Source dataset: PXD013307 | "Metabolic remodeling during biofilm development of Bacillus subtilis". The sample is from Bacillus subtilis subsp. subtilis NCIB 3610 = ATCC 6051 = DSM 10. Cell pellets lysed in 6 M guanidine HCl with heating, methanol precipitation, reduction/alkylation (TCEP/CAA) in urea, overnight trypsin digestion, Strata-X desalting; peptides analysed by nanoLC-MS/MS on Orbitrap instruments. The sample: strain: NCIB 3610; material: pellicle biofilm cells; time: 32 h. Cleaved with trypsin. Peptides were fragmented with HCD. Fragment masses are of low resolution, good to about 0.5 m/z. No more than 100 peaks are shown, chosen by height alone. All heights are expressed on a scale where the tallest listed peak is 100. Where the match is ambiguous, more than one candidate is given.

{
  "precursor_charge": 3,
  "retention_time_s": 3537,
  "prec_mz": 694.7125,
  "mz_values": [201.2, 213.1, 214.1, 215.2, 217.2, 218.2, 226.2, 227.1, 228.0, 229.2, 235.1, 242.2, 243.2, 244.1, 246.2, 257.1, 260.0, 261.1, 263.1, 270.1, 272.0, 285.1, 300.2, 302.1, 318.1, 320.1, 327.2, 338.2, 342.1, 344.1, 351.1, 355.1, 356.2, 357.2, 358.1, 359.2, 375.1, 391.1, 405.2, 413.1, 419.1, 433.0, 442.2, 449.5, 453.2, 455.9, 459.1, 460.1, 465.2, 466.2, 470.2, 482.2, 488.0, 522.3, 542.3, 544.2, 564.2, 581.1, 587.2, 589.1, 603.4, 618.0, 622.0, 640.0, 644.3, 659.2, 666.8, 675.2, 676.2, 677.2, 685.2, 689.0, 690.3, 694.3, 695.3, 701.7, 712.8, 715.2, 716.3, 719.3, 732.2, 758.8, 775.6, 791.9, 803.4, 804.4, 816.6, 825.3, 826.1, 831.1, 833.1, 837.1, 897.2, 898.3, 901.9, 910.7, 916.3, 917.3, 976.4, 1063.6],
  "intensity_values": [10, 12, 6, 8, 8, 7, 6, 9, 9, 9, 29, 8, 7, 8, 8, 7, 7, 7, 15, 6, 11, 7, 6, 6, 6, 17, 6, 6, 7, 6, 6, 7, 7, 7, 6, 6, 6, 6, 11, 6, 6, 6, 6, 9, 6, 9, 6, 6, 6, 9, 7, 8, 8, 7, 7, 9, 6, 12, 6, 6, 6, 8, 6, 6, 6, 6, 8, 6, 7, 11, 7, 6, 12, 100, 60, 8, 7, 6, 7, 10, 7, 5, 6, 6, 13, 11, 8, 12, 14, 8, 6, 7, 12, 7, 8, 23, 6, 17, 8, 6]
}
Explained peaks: [(260.0, "y2 +IK"), (391.1, "y3 +M"), (803.4, "y6 +LTK(but)"), (1063.6, "y8 +FI"), (640.0, "y10++ +TN"), (719.3, "y12++ +GT"), (825.3, "y14++ +VN"), (910.7, "y16++ +GI"), (263.1, "b2 +MM"), (320.1, "b3 +G"), (453.2, "b9++"), (242.2, "y2-H2O"), (302.1, "b3-H2O"), (235.1, "a2"), (690.3, "y5 or y11++"), (689.0, "precursor-H2O+++")]
Leading candidate: MMGIVNGTTNFILTK(but)MIK (long shot)
Observed mass: 2081.116 Da